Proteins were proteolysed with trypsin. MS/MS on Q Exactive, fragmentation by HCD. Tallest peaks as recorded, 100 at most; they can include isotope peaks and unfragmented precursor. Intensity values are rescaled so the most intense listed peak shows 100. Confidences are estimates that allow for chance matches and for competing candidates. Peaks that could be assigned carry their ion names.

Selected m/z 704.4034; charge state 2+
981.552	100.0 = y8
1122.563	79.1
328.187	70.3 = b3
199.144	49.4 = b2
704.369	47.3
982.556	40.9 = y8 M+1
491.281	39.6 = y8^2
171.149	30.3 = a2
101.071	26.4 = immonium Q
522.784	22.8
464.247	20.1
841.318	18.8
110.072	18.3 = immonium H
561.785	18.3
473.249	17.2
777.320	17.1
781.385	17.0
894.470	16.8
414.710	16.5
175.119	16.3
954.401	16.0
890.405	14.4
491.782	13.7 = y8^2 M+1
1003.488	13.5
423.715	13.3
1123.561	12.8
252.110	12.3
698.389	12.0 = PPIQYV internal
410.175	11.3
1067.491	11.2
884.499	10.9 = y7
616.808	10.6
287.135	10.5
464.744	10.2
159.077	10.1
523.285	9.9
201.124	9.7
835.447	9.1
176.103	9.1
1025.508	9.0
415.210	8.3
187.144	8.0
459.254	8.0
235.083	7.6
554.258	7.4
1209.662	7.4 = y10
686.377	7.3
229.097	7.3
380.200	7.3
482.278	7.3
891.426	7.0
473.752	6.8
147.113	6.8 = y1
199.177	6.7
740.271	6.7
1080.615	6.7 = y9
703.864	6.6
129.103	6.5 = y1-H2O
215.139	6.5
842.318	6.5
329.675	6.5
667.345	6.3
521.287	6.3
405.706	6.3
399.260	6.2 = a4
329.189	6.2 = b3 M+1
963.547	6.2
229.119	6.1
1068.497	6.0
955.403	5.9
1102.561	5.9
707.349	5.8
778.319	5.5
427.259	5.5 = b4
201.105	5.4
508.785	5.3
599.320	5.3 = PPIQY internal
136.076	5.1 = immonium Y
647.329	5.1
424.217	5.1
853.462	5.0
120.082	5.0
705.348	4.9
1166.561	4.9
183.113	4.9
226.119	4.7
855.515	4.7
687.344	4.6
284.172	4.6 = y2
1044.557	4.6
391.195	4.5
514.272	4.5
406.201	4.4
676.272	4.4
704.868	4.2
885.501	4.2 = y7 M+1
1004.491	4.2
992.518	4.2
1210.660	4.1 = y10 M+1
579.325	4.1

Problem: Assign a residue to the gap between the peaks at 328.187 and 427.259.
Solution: The difference is 99.072, which corresponds to valine (V), residue mass 99.068.

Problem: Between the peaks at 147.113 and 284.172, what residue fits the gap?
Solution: Observed difference: 137.059. Matching residue: histidine (H). Residue mass: 137.059.

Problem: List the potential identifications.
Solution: VVEVPPIQYVHK
Confidence: confident
Probable second peptide in the scan: TGQPMINLYTDR, charge 2, m/z 704.85; its peaks: b2 159.077, y1 175.119, b3 287.135, y3 391.195, y4 554.258, y5 667.345, y6 781.385, y7 894.470, y8 1025.508, y9 1122.563